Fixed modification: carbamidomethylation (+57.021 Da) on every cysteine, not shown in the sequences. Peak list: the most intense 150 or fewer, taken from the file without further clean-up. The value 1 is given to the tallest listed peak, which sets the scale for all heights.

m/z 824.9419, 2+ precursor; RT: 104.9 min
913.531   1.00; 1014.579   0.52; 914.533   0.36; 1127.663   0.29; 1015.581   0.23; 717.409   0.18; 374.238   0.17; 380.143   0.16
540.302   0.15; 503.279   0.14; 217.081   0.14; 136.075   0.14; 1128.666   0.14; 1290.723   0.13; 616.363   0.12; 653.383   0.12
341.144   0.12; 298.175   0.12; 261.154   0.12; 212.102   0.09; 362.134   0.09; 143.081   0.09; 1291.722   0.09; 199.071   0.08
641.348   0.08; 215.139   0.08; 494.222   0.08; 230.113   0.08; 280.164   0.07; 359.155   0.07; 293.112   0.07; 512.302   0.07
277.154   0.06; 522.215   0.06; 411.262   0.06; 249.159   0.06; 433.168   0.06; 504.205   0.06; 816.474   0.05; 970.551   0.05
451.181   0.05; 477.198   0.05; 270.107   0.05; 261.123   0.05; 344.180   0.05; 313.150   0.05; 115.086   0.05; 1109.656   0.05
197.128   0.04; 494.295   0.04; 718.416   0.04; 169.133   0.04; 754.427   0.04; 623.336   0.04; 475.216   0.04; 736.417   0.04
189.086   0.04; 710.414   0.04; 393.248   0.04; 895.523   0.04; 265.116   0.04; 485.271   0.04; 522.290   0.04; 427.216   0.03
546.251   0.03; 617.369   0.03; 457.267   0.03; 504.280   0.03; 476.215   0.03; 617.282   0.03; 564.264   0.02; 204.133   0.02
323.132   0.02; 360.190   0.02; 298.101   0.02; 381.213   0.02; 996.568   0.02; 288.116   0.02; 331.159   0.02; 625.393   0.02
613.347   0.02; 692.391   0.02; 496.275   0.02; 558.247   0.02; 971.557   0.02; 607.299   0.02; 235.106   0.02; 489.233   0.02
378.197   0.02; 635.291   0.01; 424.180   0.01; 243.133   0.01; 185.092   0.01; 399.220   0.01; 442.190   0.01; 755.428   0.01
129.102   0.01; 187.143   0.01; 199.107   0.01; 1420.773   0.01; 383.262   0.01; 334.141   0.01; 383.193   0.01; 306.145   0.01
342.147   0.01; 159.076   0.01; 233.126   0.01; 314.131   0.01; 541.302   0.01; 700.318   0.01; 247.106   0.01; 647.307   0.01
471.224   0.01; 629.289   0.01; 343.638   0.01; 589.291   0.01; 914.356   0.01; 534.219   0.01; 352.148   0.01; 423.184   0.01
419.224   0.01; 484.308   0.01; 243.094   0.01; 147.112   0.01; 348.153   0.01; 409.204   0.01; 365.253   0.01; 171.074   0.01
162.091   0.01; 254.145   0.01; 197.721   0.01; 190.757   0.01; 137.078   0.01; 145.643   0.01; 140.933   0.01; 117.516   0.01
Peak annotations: 147.112 is y1 +K, 204.133 is y2 +G, 261.154 is y3 +G, 374.238 is y4 +L, 503.279 is y5 +E, 616.363 is y6 +L, 717.409 is y7 +T, 816.474 is y8 +V, 913.531 is y9 +P, 457.267 is y9^2, 1014.579 is y10 +T, 1127.663 is y11 +L, 1290.723 is y12 +Y, 143.081 is b2 +AA, 230.113 is b3 +S, 359.155 is b4 +E, 522.215 is b5 +Y, 129.102 is y1-18, 485.271 is y5-18, 895.523 is y9-18, 996.568 is y10-18, 1109.656 is y11-18, 212.102 is b3-18, 341.144 is b4-18, 504.205 is b5-18, 115.086 is a2, 331.159 is a4, 494.222 is a5, 159.076 is int AS, 169.133 is int PV-28, 187.143 is int LT-28, 189.086 is int SE-28, 197.128 is int PV, 199.071 is int SE-18, 199.107 is int TP, 215.139 is int LT, 217.081 is int SE, 243.133 is int LE, 249.159 is int YL-28, 265.116 is int EY-28, 270.107 is int ASE-18, 277.154 is int YL, 280.164 is int TPV-18, 288.116 is int ASE, 293.112 is int EY, 298.175 is int TPV, 344.180 is int TLE, 360.190 is int YLT-18, 362.134 is int SEY-18, 378.197 is int YLT, 380.143 is int SEY, 399.220 is int TPVT, 451.181 is int ASEY, 540.302 is int PVTLE, 653.383 is int PVTLEL, 136.075 is imm(Y), 137.078 is imm(Y) M+1, 342.147 is b4-18 M+1, 504.280 is y5 M+1, 541.302 is int PVTLE M+1, 617.369 is y6 M+1, 718.416 is y7 M+1, 914.533 is y9 M+1, 1015.581 is y10 M+1, 1128.666 is y11 M+1, 1291.722 is y12 M+1
Interpretation: AASEYLTPVTLELGGK - very high, 99%
Modified residues: none | Theoretical neutral mass: 1647.8720 Da | Backbone bonds with an ion: 14 of 15 | Neutral mass: 1647.869 Da | Order taken from the database: none

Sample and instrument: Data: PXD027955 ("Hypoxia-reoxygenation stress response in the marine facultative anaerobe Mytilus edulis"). The analysed material came from Mytilus edulis. enzyme=trypsin. Note that the instrument was Q Exactive.